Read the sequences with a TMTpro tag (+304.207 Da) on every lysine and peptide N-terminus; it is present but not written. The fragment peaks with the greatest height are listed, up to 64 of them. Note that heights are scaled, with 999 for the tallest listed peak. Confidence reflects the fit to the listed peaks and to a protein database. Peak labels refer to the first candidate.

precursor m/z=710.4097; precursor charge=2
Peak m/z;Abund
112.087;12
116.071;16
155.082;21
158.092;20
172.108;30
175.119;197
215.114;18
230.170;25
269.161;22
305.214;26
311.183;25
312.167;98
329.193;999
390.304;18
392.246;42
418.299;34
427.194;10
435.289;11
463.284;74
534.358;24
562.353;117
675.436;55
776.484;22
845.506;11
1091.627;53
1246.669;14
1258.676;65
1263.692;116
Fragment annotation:
| m/z | ion |
|---|---|
| 329.193 | y3 |
| 175.119 | y1 |
| 562.353 | b3 |
| 312.167 | y3-NH3 |
| 463.284 | b2 |
| 675.436 | b4 |
| 1091.627 | b8 |
| 392.246 | b1 |
| 305.214 | cleaved tag |
| 311.183 | y3-H2O |
| 534.358 | a3 |
| 776.484 | b5 |
| 155.082 | internal-PG |
| 158.092 | y1-NH3 |
| 215.114 | y2-NH3 |
| 112.087 | R-NH3 immonium |
| 845.506 | b6-H2O |
| 435.289 | a2 |
| 427.194 | y4-NH3 |
Hits:
1. SAVITSLDPGR: 99%
Chemical formula: C55[13C]7H107N15[15N]2O20
Theoretical neutral mass: 1418.8054 Da
Matched intensity: 84%
Bonds covered: 7 of 10
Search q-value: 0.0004
Protein match: Tenascin-X (TNXB, P22105)
Residues: 1114-1124
Organism: Homo sapiens
Measured neutral mass: 1418.805 Da
Order taken from the database: S6-D8, P9-G10

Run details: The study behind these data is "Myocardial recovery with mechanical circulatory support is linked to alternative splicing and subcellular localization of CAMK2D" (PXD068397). The sample material stems from Homo sapiens. Enzyme used for proteolysis: trypsin. For these measurements the instrument was Q Exactive HF-X. Fragments with a clear isotope pattern were recalculated as singly charged ions.